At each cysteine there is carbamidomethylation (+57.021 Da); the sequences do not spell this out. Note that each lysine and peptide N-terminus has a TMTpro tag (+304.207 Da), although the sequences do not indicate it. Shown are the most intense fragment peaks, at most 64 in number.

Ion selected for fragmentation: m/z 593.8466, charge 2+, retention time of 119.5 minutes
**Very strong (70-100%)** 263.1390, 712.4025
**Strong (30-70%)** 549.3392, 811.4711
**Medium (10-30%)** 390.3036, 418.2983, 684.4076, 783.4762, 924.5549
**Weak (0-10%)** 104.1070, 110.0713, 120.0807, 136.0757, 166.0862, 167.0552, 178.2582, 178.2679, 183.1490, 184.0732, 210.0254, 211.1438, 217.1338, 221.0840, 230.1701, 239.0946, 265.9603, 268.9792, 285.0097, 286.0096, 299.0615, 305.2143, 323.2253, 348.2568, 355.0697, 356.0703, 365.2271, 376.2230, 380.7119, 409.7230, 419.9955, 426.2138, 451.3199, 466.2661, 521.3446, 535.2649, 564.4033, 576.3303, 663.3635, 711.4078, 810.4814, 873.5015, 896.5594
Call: IMYVLPF [98%]
PTMs: only the fixed ones | Monoisotopic mass: 1185.6792 Da | Precursor mass error: -0.5 ppm | Intensity explained: 77% | Bonds covered: 6 of 6 | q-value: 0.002 | Residues the ladder does not order: none
Interpreted peaks:
imm F 120.0807
imm Y 136.0757
y1 166.0862
int(LP-CO) 183.1490
int(LP) 211.1438
y2 263.1390
cleaved tag 305.2143
y3 376.2230
a1 390.3036
b1 418.2983
a2 521.3446
b2 549.3392
a3 684.4076
b3 712.4025
a4 783.4762
b4 811.4711
a5 896.5594
b5 924.5549

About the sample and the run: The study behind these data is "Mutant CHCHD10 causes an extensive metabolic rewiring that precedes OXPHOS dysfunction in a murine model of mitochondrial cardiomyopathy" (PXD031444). Species: Mus musculus. Sample conditions: material: heart. Cleavage enzyme: trypsin. Run on Orbitrap Fusion Lumos, fragmented with HCD.